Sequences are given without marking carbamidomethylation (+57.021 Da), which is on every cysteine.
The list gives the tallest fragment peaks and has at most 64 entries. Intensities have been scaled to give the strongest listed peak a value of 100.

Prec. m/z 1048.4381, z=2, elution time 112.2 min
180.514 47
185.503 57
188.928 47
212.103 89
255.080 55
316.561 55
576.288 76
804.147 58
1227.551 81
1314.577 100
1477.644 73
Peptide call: EDPNYYSYLEMDLQCR
Estimated confidence: good, 90%
Chemical formula: C90H130N22O32S2 | Calculated mass: 2094.8663 Da | Intensity explained: 57% | Backbone bonds with an ion: 4 of 15 | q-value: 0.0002 | From protein: Plexin-B2 (PLXNB2, O15031) | Position in protein: 252-267 | Order taken from the database: E1-Y5, Y8-D12, L13-R16
Ions assigned: 212.10 = internal PN, 576.29 = y4, 1227.55 = y9, 1314.58 = y10, 1477.64 = y11

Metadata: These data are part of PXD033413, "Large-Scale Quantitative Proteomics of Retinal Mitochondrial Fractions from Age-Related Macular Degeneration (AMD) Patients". The material is from Homo sapiens. Sample details: material: retinal pigment epithelium, organelle-enriched fraction; clinical group: no AMD (Minnesota Grading System stage 1). The enzyme used for digestion was trypsin. Recorded on Orbitrap Fusion Lumos.